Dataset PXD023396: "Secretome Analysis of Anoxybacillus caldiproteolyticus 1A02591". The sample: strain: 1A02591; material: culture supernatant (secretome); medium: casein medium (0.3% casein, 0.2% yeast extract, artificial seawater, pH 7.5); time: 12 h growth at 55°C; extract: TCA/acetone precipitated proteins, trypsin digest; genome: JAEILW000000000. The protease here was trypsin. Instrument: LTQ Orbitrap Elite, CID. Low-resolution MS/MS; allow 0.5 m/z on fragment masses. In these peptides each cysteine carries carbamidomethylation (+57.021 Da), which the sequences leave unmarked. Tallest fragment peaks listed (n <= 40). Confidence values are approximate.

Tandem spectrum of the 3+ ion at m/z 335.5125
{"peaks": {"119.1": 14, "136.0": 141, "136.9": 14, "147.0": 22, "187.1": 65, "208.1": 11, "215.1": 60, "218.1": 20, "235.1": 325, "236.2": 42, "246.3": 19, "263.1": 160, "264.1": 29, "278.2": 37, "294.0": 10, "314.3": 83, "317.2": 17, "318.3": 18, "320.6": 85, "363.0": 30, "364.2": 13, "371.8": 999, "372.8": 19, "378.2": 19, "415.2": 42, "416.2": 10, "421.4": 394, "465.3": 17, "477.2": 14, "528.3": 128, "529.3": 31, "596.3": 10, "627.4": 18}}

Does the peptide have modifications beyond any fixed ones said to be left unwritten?
No, there is none to report.

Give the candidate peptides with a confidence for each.
- YVDVLHMK | confident, 99%

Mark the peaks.
136.0 immonium Y
147.0 y1
235.1 a2
263.1 b2
278.2 y2
314.3 y5^2
371.8 y6^2
415.2 y3
416.2 y3 isotope
421.4 y7^2
477.2 b4
528.3 y4
529.3 y4 isotope